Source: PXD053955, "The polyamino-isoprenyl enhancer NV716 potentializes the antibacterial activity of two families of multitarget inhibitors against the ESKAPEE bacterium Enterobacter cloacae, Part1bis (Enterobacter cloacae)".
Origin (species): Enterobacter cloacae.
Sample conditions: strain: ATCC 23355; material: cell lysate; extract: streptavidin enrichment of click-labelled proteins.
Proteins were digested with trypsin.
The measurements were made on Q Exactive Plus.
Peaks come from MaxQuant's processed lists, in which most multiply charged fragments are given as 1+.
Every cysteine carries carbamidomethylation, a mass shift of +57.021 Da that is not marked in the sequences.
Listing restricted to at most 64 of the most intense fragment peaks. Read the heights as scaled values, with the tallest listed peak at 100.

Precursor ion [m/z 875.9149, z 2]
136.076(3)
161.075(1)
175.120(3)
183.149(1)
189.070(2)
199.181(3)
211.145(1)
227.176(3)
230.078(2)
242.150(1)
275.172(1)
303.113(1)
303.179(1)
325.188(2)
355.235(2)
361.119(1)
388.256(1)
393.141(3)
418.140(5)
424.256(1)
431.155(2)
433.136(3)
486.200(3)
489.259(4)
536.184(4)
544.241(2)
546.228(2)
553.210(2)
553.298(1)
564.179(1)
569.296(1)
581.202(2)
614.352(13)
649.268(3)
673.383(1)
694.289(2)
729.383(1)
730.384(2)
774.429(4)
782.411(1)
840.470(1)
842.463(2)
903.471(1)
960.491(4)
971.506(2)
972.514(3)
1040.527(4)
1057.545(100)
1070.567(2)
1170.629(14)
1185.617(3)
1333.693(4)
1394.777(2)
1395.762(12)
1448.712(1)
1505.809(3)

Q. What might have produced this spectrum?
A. GMNDYLPGETAIWQR [99%]

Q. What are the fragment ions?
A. 136.076: imm Y | 161.075: a2 | 175.120: y1 | 183.149: int. LP-CO | 189.070: b2 | 211.145: int. LP | 230.078: int. ND | 303.113: b3 | 303.179: y2 | 361.119: int. MND | 393.141: int. NDY | 418.140: b4 | 489.259: y3 | 553.210: a5 | 564.179: b5-NH3 | 569.296: int. PGETAI | 581.202: b5 | 673.383: y5 | 694.289: b6 | 774.429: y6 | 903.471: y7 | 960.491: y8 | 1040.527: y9-NH3 | 1057.545: y9 | 1170.629: y10 | 1333.693: y11 | 1448.712: y12

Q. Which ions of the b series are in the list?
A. b2, b3, b4, b5 and b6.